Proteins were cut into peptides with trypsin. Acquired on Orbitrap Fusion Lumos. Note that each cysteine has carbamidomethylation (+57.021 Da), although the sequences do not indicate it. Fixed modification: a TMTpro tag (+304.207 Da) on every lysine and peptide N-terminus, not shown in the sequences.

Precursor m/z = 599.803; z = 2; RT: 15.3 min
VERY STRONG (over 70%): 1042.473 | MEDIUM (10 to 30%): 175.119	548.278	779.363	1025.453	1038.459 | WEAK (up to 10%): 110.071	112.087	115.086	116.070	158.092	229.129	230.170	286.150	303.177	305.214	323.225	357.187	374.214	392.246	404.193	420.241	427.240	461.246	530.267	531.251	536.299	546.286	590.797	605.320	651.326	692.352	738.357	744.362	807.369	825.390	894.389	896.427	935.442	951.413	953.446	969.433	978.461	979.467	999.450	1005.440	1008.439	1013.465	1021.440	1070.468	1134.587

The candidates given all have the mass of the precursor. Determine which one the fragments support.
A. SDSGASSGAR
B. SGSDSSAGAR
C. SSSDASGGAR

B, i.e. SGSDSSAGAR.

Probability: 99%
Peak annotations: imm(R-NH3) = 112.087; y1-NH3 = 158.092; y1 = 175.119; y2-NH3 = 229.129; y3-NH3 = 286.150; y3 = 303.177; cleaved tag = 305.214; y4-NH3 = 357.187; y4 = 374.214; b1 = 392.246; y5 = 461.246; y6-H2O = 530.267; y6-NH3 = 531.251; b3 = 536.299; y6 = 548.278; p-H2O++ = 590.797; b4 = 651.326; b5 = 738.357; b6 = 825.390; b7 = 896.427; b8-H2O = 935.442; b8 = 953.446